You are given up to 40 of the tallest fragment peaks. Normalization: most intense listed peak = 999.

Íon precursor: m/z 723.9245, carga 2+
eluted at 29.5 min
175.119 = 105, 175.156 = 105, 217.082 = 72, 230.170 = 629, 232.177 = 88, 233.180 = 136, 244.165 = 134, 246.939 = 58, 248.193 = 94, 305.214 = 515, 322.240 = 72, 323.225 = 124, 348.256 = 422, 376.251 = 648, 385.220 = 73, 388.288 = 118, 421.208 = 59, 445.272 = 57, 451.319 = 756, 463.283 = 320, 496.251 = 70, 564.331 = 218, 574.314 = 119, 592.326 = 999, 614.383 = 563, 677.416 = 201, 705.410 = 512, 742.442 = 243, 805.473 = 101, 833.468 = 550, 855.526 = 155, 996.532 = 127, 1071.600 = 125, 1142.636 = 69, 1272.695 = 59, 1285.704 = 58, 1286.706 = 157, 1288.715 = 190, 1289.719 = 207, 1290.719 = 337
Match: [+304.2071]-ASEIQYK[+304.2071]
Confidence in the match: near certain
Modified residues: a TMTpro tag on the N-terminus and a TMTpro tag on K7
Elemental formula: C53[13C]14H109N11[15N]4O19
Monoisotopic mass: 1445.8375 Da
Intensity explained: 70%
Bonds covered: 6 of 6
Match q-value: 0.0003
Neutral mass: 1445.834 Da
Stretches of unproven order: none
Peak annotations: y1 +K[+304.2071] at 451.319, y2 +Y at 614.383, y3 +Q at 742.442, y4 +I at 855.526, y6 +SE at 1071.600, b1 +[+304.2071]-A at 376.251, b2 +S at 463.283, b3 +E at 592.326, b4 +I at 705.410, b5 +Q at 833.468, b6 +Y at 996.532, b2-H2O at 445.272, b3-H2O at 574.314, a1 at 348.256, a3 at 564.331, a4 at 677.416, a5 at 805.473, internal SE at 217.082, intact tag at 305.214

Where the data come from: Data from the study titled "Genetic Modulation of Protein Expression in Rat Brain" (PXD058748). The specimen is from Rattus norvegicus. Recorded for this sample: material: whole brain. The digesting enzyme was trypsin. Data were collected with HCD fragmentation on Orbitrap Fusion.